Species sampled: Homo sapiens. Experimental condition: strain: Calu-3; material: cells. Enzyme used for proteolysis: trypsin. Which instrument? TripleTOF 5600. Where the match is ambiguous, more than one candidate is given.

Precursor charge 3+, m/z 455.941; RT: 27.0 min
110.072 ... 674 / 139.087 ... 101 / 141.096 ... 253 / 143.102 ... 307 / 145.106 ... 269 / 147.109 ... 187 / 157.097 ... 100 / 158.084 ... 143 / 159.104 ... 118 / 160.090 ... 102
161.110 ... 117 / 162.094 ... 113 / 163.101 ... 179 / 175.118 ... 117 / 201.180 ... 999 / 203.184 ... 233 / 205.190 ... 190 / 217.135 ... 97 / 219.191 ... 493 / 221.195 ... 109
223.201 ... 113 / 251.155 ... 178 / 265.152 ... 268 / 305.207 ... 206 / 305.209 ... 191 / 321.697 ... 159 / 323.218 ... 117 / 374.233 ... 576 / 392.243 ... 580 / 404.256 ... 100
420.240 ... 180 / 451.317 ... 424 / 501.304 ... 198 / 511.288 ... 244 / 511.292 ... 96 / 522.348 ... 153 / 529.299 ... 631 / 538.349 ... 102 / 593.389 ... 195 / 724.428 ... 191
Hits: {"(itraq8)-SHIMAAK(itraq8)": "firm, 99%"}
Molecular formula: C46[13C]14H104N16[15N]2O15S | Share of listed intensity explained: 38% | Cleavages seen: 6 of 6 | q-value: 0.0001 | Protein match: T-complex protein 1 subunit epsilon (CCT5, P48643) | Residues: 36-42 | Organism: Homo sapiens | Precursor neutral mass: 1364.801 Da | Residues whose order the peaks leave open: none
Identified fragments: immonium H = 110.072; b2²⁺ = 265.152; cleaved tag = 305.209; b3²⁺ = 321.697; b1 = 392.243; y1 = 451.317; a2 = 501.304; b2-H2O = 511.292; y2 = 522.348; b2 = 529.299; y3 = 593.389; y4 = 724.428